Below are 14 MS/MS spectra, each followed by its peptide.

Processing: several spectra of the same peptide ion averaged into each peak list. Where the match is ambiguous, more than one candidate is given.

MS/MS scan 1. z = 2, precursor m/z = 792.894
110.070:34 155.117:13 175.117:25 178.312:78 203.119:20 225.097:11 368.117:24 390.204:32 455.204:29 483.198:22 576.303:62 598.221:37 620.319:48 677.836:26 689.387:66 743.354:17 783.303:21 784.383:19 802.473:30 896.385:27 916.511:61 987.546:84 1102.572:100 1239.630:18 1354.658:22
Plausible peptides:
1. VMDHDANIISVSQR - 99%
Mods: none; Protein match: Glycerol kinase (glpK, P0A6F3); Species: Escherichia coli; Order taken from the database: S10-V11, S12-Q13
Ions assigned: 1102.572 = y10, 987.546 = y9, 689.387 = y6, 576.303 = y5, 916.511 = y8, 620.319 = y11^2+, 598.221 = b5, 110.070 = imm(H), 390.204 = y3, 802.473 = y7, 455.204 = a4, 896.385 = b8, 677.836 = y12^2+, 175.117 = y1, 368.117 = int(DHD), 483.198 = b4, 1354.658 = y12, 783.303 = b7, 203.119 = a2, 1239.630 = y11, 743.354 = y13^2+

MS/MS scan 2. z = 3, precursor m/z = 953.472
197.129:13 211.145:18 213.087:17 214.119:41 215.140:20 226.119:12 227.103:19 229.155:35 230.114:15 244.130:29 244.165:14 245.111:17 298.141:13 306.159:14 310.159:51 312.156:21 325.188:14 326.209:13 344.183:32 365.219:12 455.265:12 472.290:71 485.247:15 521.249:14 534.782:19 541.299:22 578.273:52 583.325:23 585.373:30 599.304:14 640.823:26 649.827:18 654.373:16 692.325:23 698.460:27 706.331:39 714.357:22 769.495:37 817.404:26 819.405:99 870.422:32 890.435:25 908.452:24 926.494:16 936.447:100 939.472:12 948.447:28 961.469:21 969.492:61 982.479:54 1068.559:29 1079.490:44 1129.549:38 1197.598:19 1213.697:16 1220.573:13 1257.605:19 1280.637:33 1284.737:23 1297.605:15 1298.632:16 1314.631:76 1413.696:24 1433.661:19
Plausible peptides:
1. VPGGTELSEVVETFVGQFYLQGSQMR - 98%
Mods: none; Protein match: UvrABC system protein C (uvrC, P0A8G0); Species: Escherichia coli; Order taken from the database: V1-P2, G3-E9, T13-F14, Y19-L20, S23-Q24, M25-R26
Ions assigned: 1314.631 = y11, 969.492 = b10, 982.479 = y8, 578.273 = y5, 706.331 = y6, 1129.549 = y9, 1280.637 = b13-18, 870.422 = b9, 344.183 = int(TEL), 1068.559 = b11, 1413.696 = y12, 1197.598 = b12, 1257.605 = y10, 1297.605 = y11-17, 306.159 = y2, 521.249 = y4, 197.129 = b2

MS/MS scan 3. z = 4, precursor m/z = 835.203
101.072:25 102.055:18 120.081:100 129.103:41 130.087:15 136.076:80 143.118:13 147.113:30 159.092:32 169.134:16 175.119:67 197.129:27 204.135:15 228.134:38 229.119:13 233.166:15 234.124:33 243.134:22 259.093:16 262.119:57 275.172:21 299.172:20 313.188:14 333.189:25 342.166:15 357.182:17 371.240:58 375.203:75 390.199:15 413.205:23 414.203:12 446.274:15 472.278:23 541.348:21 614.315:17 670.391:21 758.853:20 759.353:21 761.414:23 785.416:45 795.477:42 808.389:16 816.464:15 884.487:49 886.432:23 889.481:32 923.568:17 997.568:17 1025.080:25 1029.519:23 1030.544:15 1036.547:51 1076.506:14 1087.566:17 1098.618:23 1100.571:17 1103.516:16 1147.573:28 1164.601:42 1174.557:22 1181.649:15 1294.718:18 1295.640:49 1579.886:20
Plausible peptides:
1. VQAVDTIAAGDTFN[+0.9840]GALITALLEEKPLPEAIR - 90%
Mods: deamidation on N14; Protein match: Ribokinase (rbsK, P0A9J6); Species: Escherichia coli; Order taken from the database: V1-Q2, V4-T6, I7-T12, N14-I18, T19-L22, P26-I31
Ions assigned: 120.081 = imm(F), 175.119 = y1, 795.477 = y7, 228.134 = b2, 1025.080 = y19^2+, 101.072 = imm(Q), 1098.618 = y20^2+, 1579.886 = y14, 299.172 = b3, 102.055 = imm(E), 357.182 = int(N[+0.9840]GAL), 923.568 = y8, 614.315 = b6, 1181.649 = y10, 313.188 = int(IAAG), 414.203 = int(QAVD)

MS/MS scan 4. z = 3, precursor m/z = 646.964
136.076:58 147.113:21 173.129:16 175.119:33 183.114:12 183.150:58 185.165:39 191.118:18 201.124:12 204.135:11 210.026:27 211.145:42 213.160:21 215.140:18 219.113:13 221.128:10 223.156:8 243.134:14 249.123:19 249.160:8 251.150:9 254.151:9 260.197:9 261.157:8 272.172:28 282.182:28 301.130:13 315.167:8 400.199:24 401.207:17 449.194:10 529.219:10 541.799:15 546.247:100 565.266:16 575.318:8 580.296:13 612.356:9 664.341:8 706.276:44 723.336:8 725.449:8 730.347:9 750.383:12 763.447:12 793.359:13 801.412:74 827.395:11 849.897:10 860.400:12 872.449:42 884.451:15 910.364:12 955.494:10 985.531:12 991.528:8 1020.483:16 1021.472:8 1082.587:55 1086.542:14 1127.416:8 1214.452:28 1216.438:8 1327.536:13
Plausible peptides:
1. VLVYHISGC[+57.0215]GFC[+57.0215]PNC[+57.0215]R - 99%
Mods: carbamidomethylation on C9, carbamidomethylation on C12 and carbamidomethylation on C15; Protein match: Uncharacterized zinc-type alcohol dehydrogenase-like protein YphC (yphC, P77360); Species: Escherichia coli; Order taken from the database: V1-L2, V3-H5, G8-C9, N14-C15
Ions assigned: 546.247 = y4, 136.076 = imm(Y), 706.276 = y5, 185.165 = a2, 175.119 = y1, 1214.452 = y10, 400.199 = int(VYH), 213.160 = b2, 1086.542 = b10, 1327.536 = y11, 910.364 = y7, 449.194 = y3, 529.219 = y4-17, 612.356 = b5, 1127.416 = y9

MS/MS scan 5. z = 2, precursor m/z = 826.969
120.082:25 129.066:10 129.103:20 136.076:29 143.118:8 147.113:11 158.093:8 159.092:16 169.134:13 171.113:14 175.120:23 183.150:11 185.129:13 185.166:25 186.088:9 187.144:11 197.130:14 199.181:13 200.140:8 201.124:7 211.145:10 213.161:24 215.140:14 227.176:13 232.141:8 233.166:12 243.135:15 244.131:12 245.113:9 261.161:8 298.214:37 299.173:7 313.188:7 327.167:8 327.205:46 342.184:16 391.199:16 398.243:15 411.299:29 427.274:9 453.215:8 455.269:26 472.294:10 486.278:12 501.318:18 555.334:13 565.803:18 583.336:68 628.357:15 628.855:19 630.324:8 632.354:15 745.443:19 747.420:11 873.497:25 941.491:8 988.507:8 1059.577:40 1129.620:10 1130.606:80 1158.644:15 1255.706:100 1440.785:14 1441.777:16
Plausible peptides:
1. VLNAPVWQLMGGLVR - 99%
Mods: none; Protein match: D-galactonate dehydratase (dgoD, Q6BF17); Species: Escherichia coli; Order taken from the database: V1-L2, G11-V14
Ions assigned: 1255.706 = y11, 327.205 = b3, 1059.577 = y9, 185.166 = a2, 873.497 = y8, 213.161 = b2, 175.120 = y1, 628.855 = y11^2+ iso1, 745.443 = y7, 501.318 = y5, 1441.777 = y13 iso1, 159.092 = imm(W), 398.243 = b4, 1158.644 = y10, 628.357 = y11^2+, 632.354 = y6, 1440.785 = y13, 158.093 = y1-17, 299.173 = int(LNA)

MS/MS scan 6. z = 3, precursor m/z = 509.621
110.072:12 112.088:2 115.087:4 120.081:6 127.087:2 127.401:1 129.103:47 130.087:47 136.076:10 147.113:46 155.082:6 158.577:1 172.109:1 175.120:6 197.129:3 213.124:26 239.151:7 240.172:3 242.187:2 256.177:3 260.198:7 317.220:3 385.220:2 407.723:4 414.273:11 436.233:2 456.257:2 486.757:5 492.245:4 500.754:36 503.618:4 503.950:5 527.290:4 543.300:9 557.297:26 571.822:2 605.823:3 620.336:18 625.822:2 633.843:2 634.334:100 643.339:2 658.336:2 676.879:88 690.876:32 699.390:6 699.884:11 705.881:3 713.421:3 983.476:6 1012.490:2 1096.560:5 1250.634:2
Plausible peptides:
1. VREAAMRGEIPGLK - 99%
Mods: none; Protein match: Small ribosomal subunit protein uS14 (rpsN, P0AG59); Species: Escherichia coli; Order taken from the database: V1-R2
Ions assigned: 634.334 = b12^2+, 129.103 = y1-18, 130.087 = y1-17, 147.113 = y1, 500.754 = b9^2+, 690.876 = b13^2+, 557.297 = b10^2+, 414.273 = y4, 239.151 = b2-17, 260.198 = y2, 155.082 = int(PG), 983.476 = b9-17, 120.081 = b2-17^2+, 503.950 = p-17^3+, 1096.560 = b10-17, 407.723 = b7^2+, 527.290 = b5, 492.245 = b9-17^2+, 503.618 = p-18^3+, 705.881 = y13-17^2+, 605.823 = b11^2+, 256.177 = b2, 713.421 = y7, 317.220 = y3, 658.336 = b6, 1250.634 = b12-17, 625.822 = b12-17^2+, 571.822 = y11^2+, 456.257 = b4, 385.220 = b3, 242.187 = y2-18, 112.088 = imm(R-17), 127.087 = int(PG-28), 436.233 = b8^2+

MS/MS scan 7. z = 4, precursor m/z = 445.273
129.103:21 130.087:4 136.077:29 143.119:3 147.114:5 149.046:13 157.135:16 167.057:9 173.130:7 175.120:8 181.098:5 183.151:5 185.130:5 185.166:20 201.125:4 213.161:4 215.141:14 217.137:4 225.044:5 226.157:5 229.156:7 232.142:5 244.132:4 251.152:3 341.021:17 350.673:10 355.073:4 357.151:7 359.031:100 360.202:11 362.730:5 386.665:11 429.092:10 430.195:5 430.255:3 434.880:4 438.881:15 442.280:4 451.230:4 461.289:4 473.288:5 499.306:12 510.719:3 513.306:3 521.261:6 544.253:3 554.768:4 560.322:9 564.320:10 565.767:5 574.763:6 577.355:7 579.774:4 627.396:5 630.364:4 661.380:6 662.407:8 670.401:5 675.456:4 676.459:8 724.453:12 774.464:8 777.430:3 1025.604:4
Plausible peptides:
1. VIEIAVKGMLPKGPLGR - 99%
Mods: none; Protein match: Large ribosomal subunit protein uL13 (rplM, P0AA10); Species: Escherichia coli; Order taken from the database: V1-I2, E3-I4, A5-V6, G8-L10, P14-L15
Ions assigned: 185.166 = a2, 724.453 = y7, 499.306 = y5, 774.464 = y15-18^2+, 662.407 = y13^2+, 175.120 = y1, 577.355 = y11^2+, 232.142 = y2, 362.730 = y7^2+, 627.396 = y6, 213.161 = b2, 1025.604 = y10, 442.280 = y4, 513.306 = y10^2+, 430.255 = int(KGML)

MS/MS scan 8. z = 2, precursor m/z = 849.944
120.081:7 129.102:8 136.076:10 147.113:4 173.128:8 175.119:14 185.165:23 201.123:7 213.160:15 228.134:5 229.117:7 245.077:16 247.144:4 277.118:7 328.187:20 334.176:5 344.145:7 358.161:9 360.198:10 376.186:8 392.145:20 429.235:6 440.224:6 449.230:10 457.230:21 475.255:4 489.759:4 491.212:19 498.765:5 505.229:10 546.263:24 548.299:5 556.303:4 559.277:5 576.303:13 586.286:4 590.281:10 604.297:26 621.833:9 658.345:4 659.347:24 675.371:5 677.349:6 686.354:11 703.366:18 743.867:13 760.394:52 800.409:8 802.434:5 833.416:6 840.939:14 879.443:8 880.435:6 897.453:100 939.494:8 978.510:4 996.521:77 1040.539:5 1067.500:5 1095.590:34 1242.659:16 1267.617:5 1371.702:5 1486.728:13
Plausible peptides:
1. VLDEFVVHTLGENAR - 99%
Mods: none; Protein match: Pyrimidine/purine nucleotide 5'-monophosphate nucleosidase (ppnN, P0ADR8); Species: Escherichia coli; Order taken from the database: G11-E12, N13-A14
Ions assigned: 897.453 = y8, 996.521 = y9, 760.394 = y7, 1095.590 = y10, 604.297 = b5, 546.263 = y5, 659.347 = y6, 185.165 = a2, 457.230 = b4, 328.187 = b3, 392.145 = int(DEF), 491.212 = int(DEFV), 703.366 = b6, 1242.659 = y11, 245.077 = int(DE), 213.160 = b2, 175.119 = y1, 840.939 = p-18^2+, 1486.728 = y13, 576.303 = a5, 743.867 = y13^2+, 686.354 = y12^2+, 449.230 = y8^2+, 505.229 = int(LDEF), 360.198 = y3, 621.833 = y11^2+, 358.161 = int(LDE), 939.494 = b8, 879.443 = y8-18, 800.409 = y14^2+, 376.186 = int(EFV), 120.081 = imm(F), 201.123 = int(LD-28), 277.118 = int(EF), 229.117 = int(LD), 429.235 = a4, 880.435 = y8-17, 440.224 = y8-18^2+, 677.349 = y12-18^2+, 1040.539 = b9, 548.299 = y10^2+, 498.765 = y9^2+, 1371.702 = y12, 802.434 = b7, 675.371 = a6, 978.510 = y9-18, 247.144 = int(FV), 586.286 = b5-18, 475.255 = int(EFVV), 489.759 = y9-18^2+

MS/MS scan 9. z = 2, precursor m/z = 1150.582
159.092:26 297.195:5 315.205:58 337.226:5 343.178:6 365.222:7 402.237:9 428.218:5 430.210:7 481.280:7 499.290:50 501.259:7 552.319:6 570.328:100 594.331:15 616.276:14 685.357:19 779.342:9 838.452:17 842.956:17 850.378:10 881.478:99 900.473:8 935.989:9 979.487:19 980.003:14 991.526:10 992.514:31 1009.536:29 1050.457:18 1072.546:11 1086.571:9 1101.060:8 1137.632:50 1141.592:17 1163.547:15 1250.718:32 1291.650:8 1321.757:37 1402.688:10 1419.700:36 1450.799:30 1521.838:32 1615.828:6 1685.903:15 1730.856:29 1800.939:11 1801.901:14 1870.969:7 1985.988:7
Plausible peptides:
1. VGWSADYAEALKQPVDAPSPAK - 99%
Mods: none; Protein match: Isochorismatase family protein YecD (yecD, P0ADI7); Species: Escherichia coli; Order taken from the database: P14-V15, P20-K22
Ions assigned: 570.328 = y6, 881.478 = y9, 315.205 = y3, 499.290 = y5, 1137.632 = y11, 1321.757 = y13, 1419.700 = b13, 1521.838 = y15, 1250.718 = y12, 992.514 = y10-17, 1450.799 = y14, 1009.536 = y10, 1730.856 = b16, 159.092 = imm(W), 685.357 = y7, 1050.457 = b10, 842.956 = y16^2+, 1141.592 = p-18^2+, 1163.547 = b11, 616.276 = b6, 1801.901 = b17, 1072.546 = y20^2+, 991.526 = y10-18, 1402.688 = b13-17, 850.378 = b8, 779.342 = b7, 402.237 = y4, 935.989 = y18^2+, 1291.650 = b12, 900.473 = y17^2+, 1101.060 = y21^2+, 1870.969 = y18, 430.210 = b4, 1985.988 = b19, 481.280 = y5-18, 1615.828 = b15, 343.178 = b3, 552.319 = y6-18, 297.195 = y3-18

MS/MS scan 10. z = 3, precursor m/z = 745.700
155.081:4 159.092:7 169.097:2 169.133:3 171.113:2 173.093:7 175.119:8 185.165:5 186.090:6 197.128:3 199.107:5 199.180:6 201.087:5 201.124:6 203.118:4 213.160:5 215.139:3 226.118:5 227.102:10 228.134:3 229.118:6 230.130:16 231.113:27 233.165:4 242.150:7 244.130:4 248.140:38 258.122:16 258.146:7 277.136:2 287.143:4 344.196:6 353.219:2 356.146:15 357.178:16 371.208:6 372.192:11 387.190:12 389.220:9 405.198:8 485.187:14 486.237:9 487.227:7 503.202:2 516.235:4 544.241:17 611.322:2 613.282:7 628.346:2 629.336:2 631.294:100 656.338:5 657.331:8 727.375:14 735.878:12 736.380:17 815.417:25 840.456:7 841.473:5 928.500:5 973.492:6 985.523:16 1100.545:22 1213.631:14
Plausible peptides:
1. VDAEGM[+15.9949]KQFIDGLALPEEEK - 90%
Mods: oxidation on M6; Protein match: Adenylosuccinate lyase (purB, P0AB89); Species: Escherichia coli; Order taken from the database: V1-F9, A14-L15, P16-E17, E18-K20
Ions assigned: 631.294 = y5, 815.417 = y7, 1100.545 = y10, 736.380 = y13-18^2+ iso1, 357.178 = int(DGLA), 985.523 = y9, 356.146 = int(PEE), 485.187 = int(PEEE), 1213.631 = y11, 387.190 = y3-18, 735.878 = y13-18^2+, 227.102 = int(PE), 389.220 = int(QFI), 405.198 = y3, 613.282 = y5-18, 173.093 = int(AE-28), 242.150 = int(GLA), 258.146 = a3, 229.118 = int(ID), 201.124 = int(ID-28), 928.500 = y8, 201.087 = int(AE), 199.107 = int(PE-28), 516.235 = y4-18, 171.113 = int(GL)

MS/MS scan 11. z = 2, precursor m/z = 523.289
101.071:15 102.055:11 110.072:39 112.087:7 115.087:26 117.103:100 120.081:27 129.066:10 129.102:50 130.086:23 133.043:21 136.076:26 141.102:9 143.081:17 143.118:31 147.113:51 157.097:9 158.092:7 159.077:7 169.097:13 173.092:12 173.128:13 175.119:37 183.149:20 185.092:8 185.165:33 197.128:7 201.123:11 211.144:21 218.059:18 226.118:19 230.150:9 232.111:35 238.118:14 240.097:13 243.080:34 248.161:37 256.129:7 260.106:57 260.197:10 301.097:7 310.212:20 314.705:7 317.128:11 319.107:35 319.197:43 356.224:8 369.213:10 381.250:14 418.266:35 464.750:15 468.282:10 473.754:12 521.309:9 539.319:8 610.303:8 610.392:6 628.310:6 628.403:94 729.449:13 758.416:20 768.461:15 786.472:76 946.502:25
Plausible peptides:
1. VC[+57.0215]GTPIVATK - 99%
Mods: carbamidomethylation on C2; Protein match: Formamidopyrimidine-DNA glycosylase (mutM, P05523); Species: Escherichia coli; Order taken from the database: P5-I6
Ions assigned: 628.403 = y6, 786.472 = y8, 260.106 = b2, 147.113 = y1, 129.102 = y1-18, 319.197 = y3, 248.161 = y2, 319.107 = int(C[+57.0215]GT), 232.111 = a2, 418.266 = y4, 946.502 = y9, 130.086 = y1-17, 133.043 = imm(C(cam)), 211.144 = int(PI), 183.149 = int(PI-28), 310.212 = int(PIV), 218.059 = int(C[+57.0215]G), 464.750 = y9-18^2+, 768.461 = y8-18, 381.250 = int(PIVA), 238.118 = int(GTP-18), 729.449 = y7, 173.092 = int(AT), 473.754 = y9^2+, 317.128 = b3, 369.213 = int(GTPI), 230.150 = y2-18, 356.224 = y7-18^2+, 610.303 = b6-18, 301.097 = int(C[+57.0215]GT-18), 314.705 = y6^2+, 256.129 = int(GTP), 159.077 = int(GT), 628.310 = b6, 610.392 = y6-18

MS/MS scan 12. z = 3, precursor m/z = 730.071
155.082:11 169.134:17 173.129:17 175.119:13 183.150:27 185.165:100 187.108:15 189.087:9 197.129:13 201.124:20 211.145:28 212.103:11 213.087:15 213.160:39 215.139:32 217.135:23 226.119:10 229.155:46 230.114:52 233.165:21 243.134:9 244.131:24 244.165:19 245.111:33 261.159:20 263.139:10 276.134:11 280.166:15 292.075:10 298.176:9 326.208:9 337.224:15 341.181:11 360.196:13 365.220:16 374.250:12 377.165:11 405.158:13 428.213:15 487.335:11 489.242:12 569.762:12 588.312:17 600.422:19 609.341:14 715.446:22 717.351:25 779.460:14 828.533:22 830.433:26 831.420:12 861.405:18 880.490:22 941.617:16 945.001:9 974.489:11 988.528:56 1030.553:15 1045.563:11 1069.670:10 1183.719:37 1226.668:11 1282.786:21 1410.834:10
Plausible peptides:
1. VLSESDFQVNQLLDILRAK - 99%
Mods: none; Protein match: Nucleotide-binding protein YajQ (yajQ, P0A8E7); Species: Escherichia coli; Order taken from the database: V1-L2, S5-D6, R17-K19
Ions assigned: 185.165 = a2, 988.528 = y17^2+, 213.160 = b2, 1183.719 = y10, 880.490 = y15^2+, 828.533 = y7, 715.446 = y6, 1282.786 = y11, 201.124 = y2-17, 600.422 = y5, 941.617 = y8, 779.460 = y13^2+, 374.250 = y3, 489.242 = int(FQVN), 487.335 = y4, 1069.670 = y9, 1410.834 = y12, 945.001 = y16^2+

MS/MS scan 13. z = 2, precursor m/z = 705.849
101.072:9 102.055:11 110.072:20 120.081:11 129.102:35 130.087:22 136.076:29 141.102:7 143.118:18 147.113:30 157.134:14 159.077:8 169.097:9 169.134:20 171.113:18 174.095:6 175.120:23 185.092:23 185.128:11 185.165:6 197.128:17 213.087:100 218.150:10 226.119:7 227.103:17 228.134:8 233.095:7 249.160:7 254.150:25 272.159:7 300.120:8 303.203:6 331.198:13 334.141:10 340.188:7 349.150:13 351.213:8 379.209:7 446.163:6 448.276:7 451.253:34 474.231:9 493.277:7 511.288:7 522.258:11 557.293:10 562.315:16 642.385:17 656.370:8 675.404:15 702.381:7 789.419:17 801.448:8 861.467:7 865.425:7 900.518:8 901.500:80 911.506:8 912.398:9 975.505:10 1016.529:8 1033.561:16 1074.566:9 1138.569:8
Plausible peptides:
1. VAGSAIFDQPDYK - 90%
Mods: none; Protein match: Ribulose-phosphate 3-epimerase (rpe, P0AG07); Species: Escherichia coli; Order taken from the database: V1-A2, S4-I6, F7-Q9, P10-Y12
Ions assigned: 129.102 = y1-18, 147.113 = y1, 136.076 = imm(Y), 130.087 = y1-17, 143.118 = a2, 171.113 = b2, 120.081 = imm(F), 522.258 = y4, 101.072 = imm(Q), 912.398 = y7, 228.134 = b3

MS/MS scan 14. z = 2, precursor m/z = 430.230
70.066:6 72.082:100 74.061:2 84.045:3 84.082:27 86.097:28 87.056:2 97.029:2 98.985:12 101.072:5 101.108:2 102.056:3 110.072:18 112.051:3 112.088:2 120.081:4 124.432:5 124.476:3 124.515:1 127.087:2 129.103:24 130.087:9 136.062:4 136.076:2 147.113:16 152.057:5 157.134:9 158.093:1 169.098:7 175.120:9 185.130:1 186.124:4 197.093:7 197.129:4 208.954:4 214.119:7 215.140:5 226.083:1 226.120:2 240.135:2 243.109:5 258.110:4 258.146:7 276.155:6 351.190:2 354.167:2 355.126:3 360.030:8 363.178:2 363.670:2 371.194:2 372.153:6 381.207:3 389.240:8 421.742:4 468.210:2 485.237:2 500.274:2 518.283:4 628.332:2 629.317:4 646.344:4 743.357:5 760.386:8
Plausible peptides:
1. VNQELEK - 99%
Mods: none; Protein match: Chain length determinant protein (wzzB, P76372); Species: Escherichia coli; Order taken from the database: none
Ions assigned: 72.082 = imm(V), 86.097 = imm(L/I), 84.082 = imm(K-17), 129.103 = y1-18, 147.113 = y1, 130.087 = y1-17, 760.386 = y6, 389.240 = y3, 214.119 = b2, 258.146 = y2-18, 197.093 = b2-17, 372.153 = int(NQE), 276.155 = y2, 743.357 = y6-17, 243.109 = int(NQ), 101.072 = imm(Q), 518.283 = y4, 646.344 = y5, 186.124 = a2, 629.317 = y5-17, 258.110 = int(QE), 84.045 = imm(E-18), 102.056 = imm(E), 628.332 = y5-18, 485.237 = int(NQEL), 371.194 = int(QEL), 87.056 = imm(N), 500.274 = y4-18, 101.108 = imm(K)

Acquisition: The sample was prepared from Escherichia coli. Fragmentation type: HCD.